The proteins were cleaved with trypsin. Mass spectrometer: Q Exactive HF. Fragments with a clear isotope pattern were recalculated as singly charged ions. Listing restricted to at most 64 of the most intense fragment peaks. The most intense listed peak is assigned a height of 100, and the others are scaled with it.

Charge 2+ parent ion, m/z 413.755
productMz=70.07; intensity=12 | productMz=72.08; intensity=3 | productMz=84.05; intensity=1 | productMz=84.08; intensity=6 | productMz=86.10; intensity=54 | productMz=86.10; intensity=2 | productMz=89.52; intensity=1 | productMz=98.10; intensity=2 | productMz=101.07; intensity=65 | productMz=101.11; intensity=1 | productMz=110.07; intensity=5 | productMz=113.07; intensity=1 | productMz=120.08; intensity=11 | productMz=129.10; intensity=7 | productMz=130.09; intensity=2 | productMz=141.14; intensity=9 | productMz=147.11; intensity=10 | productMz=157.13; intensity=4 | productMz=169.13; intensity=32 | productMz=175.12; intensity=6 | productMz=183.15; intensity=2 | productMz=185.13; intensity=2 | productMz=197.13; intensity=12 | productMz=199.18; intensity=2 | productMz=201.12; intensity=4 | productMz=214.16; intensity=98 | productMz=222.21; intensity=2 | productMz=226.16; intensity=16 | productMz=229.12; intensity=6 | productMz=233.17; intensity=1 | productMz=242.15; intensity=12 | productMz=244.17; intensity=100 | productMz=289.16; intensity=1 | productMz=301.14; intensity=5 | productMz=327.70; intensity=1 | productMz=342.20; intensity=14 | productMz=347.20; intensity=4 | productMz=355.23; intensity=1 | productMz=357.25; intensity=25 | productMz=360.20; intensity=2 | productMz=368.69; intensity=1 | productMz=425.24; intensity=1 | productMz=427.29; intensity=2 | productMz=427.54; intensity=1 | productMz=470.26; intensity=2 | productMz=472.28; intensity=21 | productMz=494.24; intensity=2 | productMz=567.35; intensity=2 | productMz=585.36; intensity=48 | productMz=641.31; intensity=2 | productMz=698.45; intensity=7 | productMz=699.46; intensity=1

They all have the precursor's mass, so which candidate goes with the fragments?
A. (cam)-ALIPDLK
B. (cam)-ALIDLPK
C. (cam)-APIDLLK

B, i.e. (cam)-ALIDLPK. b and y ions that find a matching peak: 6 for A, 9 for B and 2 for C.

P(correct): 0.85
Peak assignments: 147.11 -> y1; 244.17 -> y2; 357.25 -> y3; 472.28 -> y4; 585.36 -> y5; 698.45 -> y6; 242.15 -> b2; 355.23 -> b3; 470.26 -> b4; 129.10 -> y1-18; 130.09 -> y1-17; 226.16 -> y2-18; 567.35 -> y5-18; 101.07 -> a1; 214.16 -> a2; 201.12 -> internal ID-28; 229.12 -> internal ID; 342.20 -> internal LID; 70.07 -> imm(P); 84.08 -> imm(K-17); 86.10 -> imm(L/I); 101.11 -> imm(K)